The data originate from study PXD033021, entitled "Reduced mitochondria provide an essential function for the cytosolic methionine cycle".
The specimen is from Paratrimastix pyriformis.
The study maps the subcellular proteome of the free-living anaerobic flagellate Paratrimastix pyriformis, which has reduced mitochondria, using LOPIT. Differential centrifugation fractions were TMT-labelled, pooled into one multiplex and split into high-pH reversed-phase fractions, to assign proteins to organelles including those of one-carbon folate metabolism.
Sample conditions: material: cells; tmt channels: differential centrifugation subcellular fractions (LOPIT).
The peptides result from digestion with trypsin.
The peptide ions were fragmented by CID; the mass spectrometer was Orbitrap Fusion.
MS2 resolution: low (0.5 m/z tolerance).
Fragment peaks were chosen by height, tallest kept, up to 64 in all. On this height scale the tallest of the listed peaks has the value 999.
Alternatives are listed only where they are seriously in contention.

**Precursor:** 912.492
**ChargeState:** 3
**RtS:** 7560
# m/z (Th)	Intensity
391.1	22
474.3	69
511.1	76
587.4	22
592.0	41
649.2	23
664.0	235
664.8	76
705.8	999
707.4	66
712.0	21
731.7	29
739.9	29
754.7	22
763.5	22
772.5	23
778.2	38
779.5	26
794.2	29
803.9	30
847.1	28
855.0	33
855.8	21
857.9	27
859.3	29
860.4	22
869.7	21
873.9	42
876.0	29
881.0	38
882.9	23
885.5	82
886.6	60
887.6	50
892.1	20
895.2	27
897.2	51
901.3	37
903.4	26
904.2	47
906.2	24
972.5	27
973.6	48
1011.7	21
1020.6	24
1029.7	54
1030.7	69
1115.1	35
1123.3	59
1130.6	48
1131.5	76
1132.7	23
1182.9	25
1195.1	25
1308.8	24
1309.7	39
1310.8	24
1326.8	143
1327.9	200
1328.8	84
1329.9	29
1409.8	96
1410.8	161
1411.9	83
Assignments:
474.3,y(4)
587.4,y(5)
664.0,y(13)++
705.8,b(11)++
707.4,b(5)
885.5,y(8)
886.6,y(8) 13C
972.5,y(9)
1029.7,y(10)
1130.6,y(11)
1326.8,y(13)
1409.8,b(11)
Candidates, best first:
* (+229.16)-AATAYAQIYNLPVTGSPNSIEVAR, probability 0.99
Modified residues: a TMT 6/10/11-plex tag on the N-terminus
Formula: C119[13C]4H196N31[15N]O38
Calculated mass: 2734.4493 Da
Backbone bonds with an ion: 8 of 23
Order not fixed by the main ion series: A1-Y5, A6-L11, P12-V13, P17-S19, E21-R24